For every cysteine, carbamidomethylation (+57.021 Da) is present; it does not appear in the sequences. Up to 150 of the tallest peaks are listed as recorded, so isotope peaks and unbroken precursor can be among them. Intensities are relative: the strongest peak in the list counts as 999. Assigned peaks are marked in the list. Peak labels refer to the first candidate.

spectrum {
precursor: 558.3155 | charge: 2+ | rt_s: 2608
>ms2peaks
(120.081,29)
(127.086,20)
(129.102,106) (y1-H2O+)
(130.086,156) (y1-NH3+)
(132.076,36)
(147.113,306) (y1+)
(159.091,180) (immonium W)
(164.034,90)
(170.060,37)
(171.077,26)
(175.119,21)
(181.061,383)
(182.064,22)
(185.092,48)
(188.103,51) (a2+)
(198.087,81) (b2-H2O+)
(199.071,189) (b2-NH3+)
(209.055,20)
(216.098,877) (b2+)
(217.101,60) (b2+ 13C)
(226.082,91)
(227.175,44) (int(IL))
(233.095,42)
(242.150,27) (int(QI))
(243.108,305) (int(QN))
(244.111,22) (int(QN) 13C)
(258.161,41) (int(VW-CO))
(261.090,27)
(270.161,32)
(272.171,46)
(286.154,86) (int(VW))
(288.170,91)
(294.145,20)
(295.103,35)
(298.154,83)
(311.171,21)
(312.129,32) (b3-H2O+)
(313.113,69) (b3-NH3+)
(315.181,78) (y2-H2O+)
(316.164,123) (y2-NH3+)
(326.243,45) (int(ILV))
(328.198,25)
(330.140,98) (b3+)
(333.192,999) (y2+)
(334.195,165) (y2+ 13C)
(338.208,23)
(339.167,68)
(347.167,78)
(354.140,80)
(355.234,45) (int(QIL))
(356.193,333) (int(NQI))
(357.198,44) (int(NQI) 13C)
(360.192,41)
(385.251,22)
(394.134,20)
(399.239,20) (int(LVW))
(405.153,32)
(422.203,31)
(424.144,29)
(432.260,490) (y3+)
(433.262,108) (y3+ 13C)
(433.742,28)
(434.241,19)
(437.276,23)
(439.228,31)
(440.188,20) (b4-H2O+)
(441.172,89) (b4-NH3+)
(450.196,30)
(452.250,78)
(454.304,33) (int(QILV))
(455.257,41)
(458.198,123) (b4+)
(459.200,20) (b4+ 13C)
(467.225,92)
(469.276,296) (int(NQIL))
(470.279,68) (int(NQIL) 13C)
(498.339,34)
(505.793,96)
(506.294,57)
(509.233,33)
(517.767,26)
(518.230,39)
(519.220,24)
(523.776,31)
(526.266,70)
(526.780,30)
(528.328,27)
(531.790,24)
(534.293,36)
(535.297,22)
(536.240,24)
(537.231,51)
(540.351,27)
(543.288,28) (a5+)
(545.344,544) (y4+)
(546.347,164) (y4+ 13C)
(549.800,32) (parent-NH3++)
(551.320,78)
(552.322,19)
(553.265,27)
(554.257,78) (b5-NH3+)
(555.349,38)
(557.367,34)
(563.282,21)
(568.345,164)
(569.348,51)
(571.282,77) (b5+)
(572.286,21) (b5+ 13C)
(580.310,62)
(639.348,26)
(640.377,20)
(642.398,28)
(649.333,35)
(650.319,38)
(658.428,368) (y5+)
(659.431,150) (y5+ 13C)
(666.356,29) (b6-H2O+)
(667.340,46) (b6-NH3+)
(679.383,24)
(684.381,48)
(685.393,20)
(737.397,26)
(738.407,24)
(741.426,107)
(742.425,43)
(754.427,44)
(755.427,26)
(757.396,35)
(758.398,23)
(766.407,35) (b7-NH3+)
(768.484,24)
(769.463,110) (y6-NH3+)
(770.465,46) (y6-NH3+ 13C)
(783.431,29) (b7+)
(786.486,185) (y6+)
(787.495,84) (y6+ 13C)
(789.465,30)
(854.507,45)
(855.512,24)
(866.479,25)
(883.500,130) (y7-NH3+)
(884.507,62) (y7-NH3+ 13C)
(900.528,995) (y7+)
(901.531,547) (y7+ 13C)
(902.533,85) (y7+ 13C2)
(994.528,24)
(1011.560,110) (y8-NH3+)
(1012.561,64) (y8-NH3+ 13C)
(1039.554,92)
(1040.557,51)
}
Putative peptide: SQNQILVWK
Assignment confidence: 0.99
Runners-up: nothing close
Elemental formula: C51H82N14O14
Bonds covered: 7 of 8
Protein: Fizzy-related protein homolog (FZR1, Q9UM11)
Protein's organism: Homo sapiens
Order not shown by the fragments: S1-Q2

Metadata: The sample derives from Homo sapiens. The technique used to fragment the peptides was HCD.